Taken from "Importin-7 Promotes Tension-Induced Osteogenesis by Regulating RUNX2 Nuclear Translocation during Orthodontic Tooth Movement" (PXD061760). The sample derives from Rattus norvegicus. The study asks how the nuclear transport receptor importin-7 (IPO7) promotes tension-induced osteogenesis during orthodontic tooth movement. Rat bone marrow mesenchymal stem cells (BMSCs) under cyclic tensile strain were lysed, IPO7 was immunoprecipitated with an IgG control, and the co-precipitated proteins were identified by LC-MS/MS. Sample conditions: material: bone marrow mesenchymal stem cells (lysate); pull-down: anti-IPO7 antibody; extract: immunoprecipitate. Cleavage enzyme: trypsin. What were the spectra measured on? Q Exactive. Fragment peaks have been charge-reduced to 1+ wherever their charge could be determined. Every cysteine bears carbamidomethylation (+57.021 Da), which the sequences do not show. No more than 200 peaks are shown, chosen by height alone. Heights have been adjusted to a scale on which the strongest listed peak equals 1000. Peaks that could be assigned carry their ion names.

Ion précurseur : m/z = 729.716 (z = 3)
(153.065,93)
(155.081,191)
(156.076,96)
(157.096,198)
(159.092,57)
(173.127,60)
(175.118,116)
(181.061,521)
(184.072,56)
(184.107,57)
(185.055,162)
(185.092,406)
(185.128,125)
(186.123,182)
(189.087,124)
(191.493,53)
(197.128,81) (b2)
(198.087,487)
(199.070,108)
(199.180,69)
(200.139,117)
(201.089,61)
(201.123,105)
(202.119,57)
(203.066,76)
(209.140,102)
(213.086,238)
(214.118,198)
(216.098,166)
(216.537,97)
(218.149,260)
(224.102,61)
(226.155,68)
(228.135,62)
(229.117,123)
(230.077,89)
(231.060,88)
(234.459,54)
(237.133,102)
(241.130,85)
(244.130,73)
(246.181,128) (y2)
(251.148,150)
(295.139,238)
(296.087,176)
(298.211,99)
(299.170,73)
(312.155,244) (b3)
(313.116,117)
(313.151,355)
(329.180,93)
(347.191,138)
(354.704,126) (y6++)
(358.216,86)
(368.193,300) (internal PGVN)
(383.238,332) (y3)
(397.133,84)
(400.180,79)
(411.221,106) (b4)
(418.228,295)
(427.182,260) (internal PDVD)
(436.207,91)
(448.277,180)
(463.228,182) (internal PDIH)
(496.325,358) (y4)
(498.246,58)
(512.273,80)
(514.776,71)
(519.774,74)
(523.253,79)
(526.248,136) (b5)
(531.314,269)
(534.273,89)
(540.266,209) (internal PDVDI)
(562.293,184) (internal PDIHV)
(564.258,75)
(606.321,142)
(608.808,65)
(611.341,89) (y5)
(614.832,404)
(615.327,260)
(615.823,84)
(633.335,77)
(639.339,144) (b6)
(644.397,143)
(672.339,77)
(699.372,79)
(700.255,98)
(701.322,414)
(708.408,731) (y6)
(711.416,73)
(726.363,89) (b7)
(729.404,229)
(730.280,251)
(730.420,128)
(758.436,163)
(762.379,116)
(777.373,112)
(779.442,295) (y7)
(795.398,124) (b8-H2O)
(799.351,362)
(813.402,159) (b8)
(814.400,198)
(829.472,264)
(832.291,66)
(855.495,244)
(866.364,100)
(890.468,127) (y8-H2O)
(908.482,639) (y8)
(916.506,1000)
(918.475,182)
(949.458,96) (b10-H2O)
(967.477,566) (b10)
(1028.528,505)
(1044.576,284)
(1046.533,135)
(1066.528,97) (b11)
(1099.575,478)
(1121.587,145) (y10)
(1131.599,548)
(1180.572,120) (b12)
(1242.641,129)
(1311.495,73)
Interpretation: VPDVDISSPGVNVEAPDIHVK
Certainty: 99%
Mods: none; Calculated mass: 2186.1219 Da; Matched intensity: 28%; Bonds covered: 17 of 20; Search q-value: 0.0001; Species: Rattus norvegicus; Precursor neutral mass: 2186.126 Da